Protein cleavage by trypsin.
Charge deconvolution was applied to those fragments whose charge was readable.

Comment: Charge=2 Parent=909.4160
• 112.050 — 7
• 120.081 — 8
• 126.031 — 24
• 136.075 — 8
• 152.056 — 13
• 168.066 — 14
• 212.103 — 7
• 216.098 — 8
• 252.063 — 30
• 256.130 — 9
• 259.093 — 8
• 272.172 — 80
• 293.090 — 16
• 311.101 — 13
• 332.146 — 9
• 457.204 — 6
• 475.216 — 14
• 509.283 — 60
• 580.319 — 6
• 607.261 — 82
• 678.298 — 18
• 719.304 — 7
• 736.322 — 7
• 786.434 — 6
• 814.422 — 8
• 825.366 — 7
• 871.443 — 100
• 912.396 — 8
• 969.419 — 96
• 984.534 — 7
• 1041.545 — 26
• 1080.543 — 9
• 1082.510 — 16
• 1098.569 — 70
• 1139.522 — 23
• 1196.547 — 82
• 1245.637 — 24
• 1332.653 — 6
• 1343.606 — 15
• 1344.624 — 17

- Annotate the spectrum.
  272.172: y(2) +PR | 607.261: y(5) +PAS[+79.9663] | 678.298: y(6) +A | 825.366: y(7) +F | 912.396: y(8) +S | 969.419: y(9) +G | 1082.510: y(10) +I | 1139.522: y(11) +G | 1196.547: y(12) +G | 1343.606: y(13) +F | 475.216: b(5) | 736.322: b(8) +FGG | 509.283: y(5)-98 | 580.319: y(6)-98 | 814.422: y(8)-98 | 871.443: y(9)-98 | 984.534: y(10)-98 | 1041.545: y(11)-98 | 1098.569: y(12)-98 | 1245.637: y(13)-98 | 256.130: b(3)-18 | 457.204: b(5)-18 | 719.304: b(8)-17 | 216.098: TN internal | 120.081: immonium F | 1344.624: y(13) M+1

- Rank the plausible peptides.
  ATTNSFGGIGSFAPAS[+79.9663]PR (prob. 99%)

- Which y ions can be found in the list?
  y2, y5, y6, y7, y8, y9, y10, y11, y12 and y13.

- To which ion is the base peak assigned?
  The peak at m/z 871.443 is the ion y(9)-98, which here means the last 9 residues (GSFAPASPR), charge 1+ after loss of phosphoric acid.